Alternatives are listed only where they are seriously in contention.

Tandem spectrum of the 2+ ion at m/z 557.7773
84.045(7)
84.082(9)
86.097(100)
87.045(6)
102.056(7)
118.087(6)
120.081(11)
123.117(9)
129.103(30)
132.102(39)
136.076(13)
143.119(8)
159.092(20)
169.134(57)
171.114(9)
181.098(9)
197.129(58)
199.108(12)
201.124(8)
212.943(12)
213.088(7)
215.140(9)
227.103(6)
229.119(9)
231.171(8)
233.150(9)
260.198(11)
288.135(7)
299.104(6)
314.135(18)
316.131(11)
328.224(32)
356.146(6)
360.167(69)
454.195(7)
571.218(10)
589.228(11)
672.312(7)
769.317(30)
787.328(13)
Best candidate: WEEGSPTPVL (prob. 99%)
Modified residues: none | Mass error: +5.2 ppm | Share of listed intensity explained: 41% | Backbone bonds with an ion: 5 of 9 | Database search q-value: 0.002 | Protein match: Menin (MEN1, O00255) | Residues: 423-432 | Protein's organism: Homo sapiens | Order taken from the database: W1-E2, E3-S5, P6-T7
Fragment assignments: 86.097 = L/I immonium; 132.102 = y1; 328.224 = y3; 769.317 = b7-H2O; 159.092 = W immonium; 787.328 = b7; 589.228 = b5; 316.131 = b2; 571.218 = b5-H2O; 231.171 = y2; 102.056 = E immonium; 288.135 = a2; 84.045 = E-H2O immonium

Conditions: Sample origin: Homo sapiens. Conditions of this sample: strain: HAP1; material: cultured cells; extract: HLA class I immunopeptides (W6/32 immunoprecipitation). No enzymatic digestion preceded the measurement of these peptides. MS instrument: Q Exactive HF | fragmentation: HCD.